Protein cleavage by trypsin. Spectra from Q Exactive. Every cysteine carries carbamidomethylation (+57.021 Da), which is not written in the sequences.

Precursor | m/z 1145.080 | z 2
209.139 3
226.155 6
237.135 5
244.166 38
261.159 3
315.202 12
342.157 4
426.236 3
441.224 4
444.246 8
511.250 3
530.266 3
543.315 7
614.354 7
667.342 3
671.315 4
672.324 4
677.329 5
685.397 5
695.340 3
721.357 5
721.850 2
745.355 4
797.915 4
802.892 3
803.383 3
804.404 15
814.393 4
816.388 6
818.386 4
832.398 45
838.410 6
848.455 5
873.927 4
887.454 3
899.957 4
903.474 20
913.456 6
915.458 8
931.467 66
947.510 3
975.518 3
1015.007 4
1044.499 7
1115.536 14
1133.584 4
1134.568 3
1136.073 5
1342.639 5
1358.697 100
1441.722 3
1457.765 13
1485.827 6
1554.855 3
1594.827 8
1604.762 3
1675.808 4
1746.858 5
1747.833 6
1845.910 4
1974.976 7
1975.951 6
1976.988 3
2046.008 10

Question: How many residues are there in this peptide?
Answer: Number of residues: 21.

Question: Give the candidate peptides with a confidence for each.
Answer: LFTEGFHVPQGEVYAAVEAPK (confidence 0.99)

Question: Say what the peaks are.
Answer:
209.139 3 int. HV-CO
226.155 6 y2-H2O
237.135 5 int. HV
244.166 38 y2
261.159 3 b2
315.202 12 y3
342.157 4 int. GFH
426.236 3 y4-H2O
441.224 4 int. GFHV
444.246 8 y4
511.250 3 int. PQGEV
530.266 3 b5-H2O
543.315 7 y5
614.354 7 y6
667.342 3 a6
671.315 4 unknown
672.324 4 unknown
677.329 5 b6-H2O
685.397 5 y7
695.340 3 b6
721.357 5 b13++
721.850 2 unknown
745.355 4 unknown
797.915 4 y15++
802.892 3 b14++
803.383 3 unknown
804.404 15 a7
814.393 4 b7-H2O
816.388 6 unknown
818.386 4 unknown
832.398 45 b7
838.410 6 b15++
848.455 5 y8
873.927 4 b16++
887.454 3 unknown
899.957 4 y17++
903.474 20 a8
913.456 6 b8-H2O
915.458 8 unknown
931.467 66 b8
947.510 3 y9
975.518 3 unknown
1015.007 4 y19++
1044.499 7 unknown
1115.536 14 unknown
1133.584 4 y11
1134.568 3 unknown
1136.073 5 precursor-H2O++
1342.639 5 b12
1358.697 100 y13
1441.722 3 b13
1457.765 13 y14
1485.827 6 unknown
1554.855 3 unknown
1594.827 8 y15
1604.762 3 b14
1675.808 4 b15
1746.858 5 b16
1747.833 6 unknown
1845.910 4 b17
1974.976 7 b18
1975.951 6 unknown
1976.988 3 unknown
2046.008 10 b19

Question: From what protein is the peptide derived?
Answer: NADH-quinone oxidoreductase subunit D (nuoD, A0A3G8M0D9, Methylocystis rosea), residues 327 to 347.

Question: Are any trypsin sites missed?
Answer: It has none.

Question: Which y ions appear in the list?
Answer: y2, y3, y4, y5, y6, y7, y8, y9, y11, y13, y14, y15, y17 and y19.

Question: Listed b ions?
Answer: b2, b6, b7, b8, b12, b13, b14, b15, b16, b17, b18 and b19.